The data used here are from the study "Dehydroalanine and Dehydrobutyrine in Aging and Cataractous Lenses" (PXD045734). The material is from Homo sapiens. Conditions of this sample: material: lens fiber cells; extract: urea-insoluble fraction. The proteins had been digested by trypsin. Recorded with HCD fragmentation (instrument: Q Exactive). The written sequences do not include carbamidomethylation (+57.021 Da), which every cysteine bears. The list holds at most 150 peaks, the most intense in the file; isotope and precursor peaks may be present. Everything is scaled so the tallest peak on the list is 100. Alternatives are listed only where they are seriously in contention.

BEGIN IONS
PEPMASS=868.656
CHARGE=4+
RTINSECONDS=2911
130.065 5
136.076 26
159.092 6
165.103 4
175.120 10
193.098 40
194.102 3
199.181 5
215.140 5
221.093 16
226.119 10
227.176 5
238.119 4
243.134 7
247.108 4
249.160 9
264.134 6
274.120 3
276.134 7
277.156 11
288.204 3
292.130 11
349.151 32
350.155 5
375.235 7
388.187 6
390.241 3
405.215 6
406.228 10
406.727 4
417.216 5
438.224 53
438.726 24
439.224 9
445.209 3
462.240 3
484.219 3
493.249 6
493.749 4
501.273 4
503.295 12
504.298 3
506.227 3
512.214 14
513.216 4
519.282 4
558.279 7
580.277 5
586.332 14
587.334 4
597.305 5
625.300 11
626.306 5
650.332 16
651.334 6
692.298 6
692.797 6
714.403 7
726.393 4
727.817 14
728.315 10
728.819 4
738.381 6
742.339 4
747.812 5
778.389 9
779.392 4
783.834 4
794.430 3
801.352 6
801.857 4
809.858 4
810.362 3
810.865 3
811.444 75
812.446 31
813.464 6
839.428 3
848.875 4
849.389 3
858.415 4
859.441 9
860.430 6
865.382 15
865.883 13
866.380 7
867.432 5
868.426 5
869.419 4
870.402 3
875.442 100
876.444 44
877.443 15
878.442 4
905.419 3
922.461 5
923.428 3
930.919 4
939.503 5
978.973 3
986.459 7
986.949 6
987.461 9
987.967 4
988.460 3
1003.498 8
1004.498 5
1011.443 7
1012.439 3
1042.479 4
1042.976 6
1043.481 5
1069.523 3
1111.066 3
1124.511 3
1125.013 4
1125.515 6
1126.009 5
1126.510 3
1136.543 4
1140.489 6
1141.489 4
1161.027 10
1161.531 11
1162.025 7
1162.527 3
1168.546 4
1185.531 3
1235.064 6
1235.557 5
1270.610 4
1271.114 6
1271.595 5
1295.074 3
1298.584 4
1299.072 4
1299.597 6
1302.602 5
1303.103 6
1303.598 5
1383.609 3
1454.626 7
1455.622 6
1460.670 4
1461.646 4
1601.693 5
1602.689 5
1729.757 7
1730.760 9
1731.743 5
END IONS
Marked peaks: 175.120 (y1), 288.204 (y2), 375.235 (y3), 503.295 (y4), 650.332 (y5), 778.389 (y6), 875.442 (y7), 438.224 (y7++), 1003.498 (y8), 1302.602 (y21++), 221.093 (b2), 349.151 (b3), 512.214 (b4), 625.300 (b5), 738.381 (b6), 1125.515 (b18++), 1161.027 (b19++), 1298.584 (b21++), 586.332 (y5-CH4SO), 811.444 (y7-CH4SO), 858.415 (y7-NH3), 406.228 (y7-CH4SO++), 939.503 (y8-CH4SO), 493.249 (y8-H2O++), 930.919 (b15-NH3++), 193.098 (a2), 484.219 (a4), 597.305 (a5), 199.181 (int(LL-CO)), 215.140 (int(LE-CO)), 226.119 (int(QP)), 227.176 (int(LL)), 243.134 (int(LE)), 249.160 (int(YL-CO)), 264.134 (int(YQ-CO)), 276.134 (int(FQ)), 277.156 (int(YL)), 292.130 (int(YQ)), 390.241 (int(YLL)), 405.215 (int(QYL)), 519.282 (int(YLLE)), 136.076 (imm. Y), 159.092 (imm. W), 194.102 (a2 iso1), 350.155 (b3 iso1), 406.727 (y7-CH4SO++ iso1), 438.726 (y7++ iso1), 439.224 (y7++ iso2), 493.749 (y8-H2O++ iso1), 504.298 (y4 iso1), 513.216 (b4 iso1), 587.334 (y5-CH4SO iso1), 626.306 (b5 iso1), 651.334 (y5 iso1), 779.392 (y6 iso1), 812.446 (y7-CH4SO iso1), 876.444 (y7 iso1), 877.443 (y7 iso2), 878.442 (y7 iso3), 1004.498 (y8 iso1), 1126.009 (b18++ iso1), 1126.510 (b18++ iso2), 1161.531 (b19++ iso1), 1162.025 (b19++ iso2), 1162.527 (b19++ iso3), 1303.103 (y21++ iso1), 1303.598 (y21++ iso2)
Top candidate: GYQYLLEPGDFRHWN[+0.9840]EWGAFQPQM[+15.9949]QSLR via the M+1 peak
ID confidence: 0.90
Also possible: none in contention
Theoretical neutral mass: 3469.5938 Da
Matched intensity: 66%
Bond coverage: 16 of 27
Neutral mass: 3470.595 Da (M+1 peak)
Order taken from the database: G1-Y2, P8-G18